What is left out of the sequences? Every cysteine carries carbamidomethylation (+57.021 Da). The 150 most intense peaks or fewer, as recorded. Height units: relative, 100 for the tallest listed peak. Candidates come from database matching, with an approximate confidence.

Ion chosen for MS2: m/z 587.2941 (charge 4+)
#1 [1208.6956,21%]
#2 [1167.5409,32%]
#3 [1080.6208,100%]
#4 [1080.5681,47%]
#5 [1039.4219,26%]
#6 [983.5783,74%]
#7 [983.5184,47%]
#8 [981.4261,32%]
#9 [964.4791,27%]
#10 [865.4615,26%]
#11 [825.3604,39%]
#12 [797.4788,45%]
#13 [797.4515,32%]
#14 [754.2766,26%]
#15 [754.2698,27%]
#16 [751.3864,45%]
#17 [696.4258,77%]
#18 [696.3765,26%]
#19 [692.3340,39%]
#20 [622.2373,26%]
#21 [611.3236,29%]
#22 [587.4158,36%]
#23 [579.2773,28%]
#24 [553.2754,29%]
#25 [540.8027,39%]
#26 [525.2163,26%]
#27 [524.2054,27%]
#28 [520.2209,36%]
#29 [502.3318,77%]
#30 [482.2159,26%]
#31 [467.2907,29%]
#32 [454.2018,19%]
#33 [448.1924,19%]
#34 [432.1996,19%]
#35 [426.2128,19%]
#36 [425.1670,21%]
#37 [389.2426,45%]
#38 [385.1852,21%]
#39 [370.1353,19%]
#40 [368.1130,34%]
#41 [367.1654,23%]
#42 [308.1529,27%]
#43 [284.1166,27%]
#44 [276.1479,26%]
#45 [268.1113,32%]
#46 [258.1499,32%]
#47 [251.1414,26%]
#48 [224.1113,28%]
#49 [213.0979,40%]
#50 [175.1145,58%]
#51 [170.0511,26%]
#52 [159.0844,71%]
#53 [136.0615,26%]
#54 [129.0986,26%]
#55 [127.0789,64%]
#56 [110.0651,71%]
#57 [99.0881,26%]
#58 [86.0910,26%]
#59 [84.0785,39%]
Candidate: VWDDHDRDVKPGETGHLLTR
Posterior probability: 0.90
Mods: none | Chemical formula: C101H156N32O33 | Calculated monoisotopic mass: 2345.1513 Da | Mass error: -1.7 ppm | Explained intensity: 22% | Bonds covered: 8 of 19 | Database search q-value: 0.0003 | Source protein: 2,3-dihydroxybenzoate-AMP ligase (dhbE, P40871) | Residues: 365-384 | Species: Bacillus subtilis | Precursor neutral mass: 2345.147 Da | Stretches of unproven order: V1-D8, G12-E13, G15-H16, L18-R20
Annotation: 389.24 [y3] | 502.33 [y4] | 520.22 [b8++] | 540.80 [y10++] | 696.43 [y6] | 797.45 [y7] | 964.48 [y17-H2O++] | 983.52 [y9] | 1039.42 [b8] | 1080.57 [y10] | 1208.70 [y11]

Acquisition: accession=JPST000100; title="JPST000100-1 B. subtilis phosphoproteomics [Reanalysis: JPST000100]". The biological source of the sample is Bacillus subtilis. Conditions of this sample: extract: phosphopeptide enrichment. The protease used was trypsin. MS used: TripleTOF 5600.